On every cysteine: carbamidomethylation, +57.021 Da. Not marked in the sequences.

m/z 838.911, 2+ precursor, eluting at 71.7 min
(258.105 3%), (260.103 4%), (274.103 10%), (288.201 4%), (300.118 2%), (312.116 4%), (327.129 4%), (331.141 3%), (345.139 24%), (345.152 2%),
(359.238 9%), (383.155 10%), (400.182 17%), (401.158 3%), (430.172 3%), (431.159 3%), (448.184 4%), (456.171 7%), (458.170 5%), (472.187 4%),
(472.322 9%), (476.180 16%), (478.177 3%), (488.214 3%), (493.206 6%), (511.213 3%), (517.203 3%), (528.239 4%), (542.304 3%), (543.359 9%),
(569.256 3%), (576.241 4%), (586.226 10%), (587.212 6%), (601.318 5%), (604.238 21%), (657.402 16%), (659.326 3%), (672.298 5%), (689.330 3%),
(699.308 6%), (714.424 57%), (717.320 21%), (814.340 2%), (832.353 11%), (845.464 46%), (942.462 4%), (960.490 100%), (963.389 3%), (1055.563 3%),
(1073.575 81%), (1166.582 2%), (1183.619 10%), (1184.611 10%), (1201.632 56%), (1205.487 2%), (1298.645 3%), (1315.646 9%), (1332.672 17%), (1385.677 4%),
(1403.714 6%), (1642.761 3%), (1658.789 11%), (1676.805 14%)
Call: [Gln->pyro-Glu]-QNYGASLDRLMVGNR
Match confidence: fairly confident
Chemical formula: C70H113N23O23S | Calculated monoisotopic mass: 1675.8100 Da | Intensity explained: 44% | Backbone bonds with an ion: 4 of 14 | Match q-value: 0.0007 | Stretches of unproven order: Q1-A5, R9-R15
Annotation: 517.20 [b5], 576.24 [a6], 586.23 [b6-H2O], 587.21 [b6-NH3], 604.24 [b6], 699.31 [b7-H2O], 717.32 [b7], 814.34 [b8-H2O], 832.35 [b8], 845.46 [y7], 960.49 [y8], 1055.56 [y9-H2O], 1073.58 [y9], 1676.81 [parent]

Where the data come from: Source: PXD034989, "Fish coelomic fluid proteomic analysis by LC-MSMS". The digesting enzyme was trypsin. Measurements were performed with timsTOF Pro as the instrument.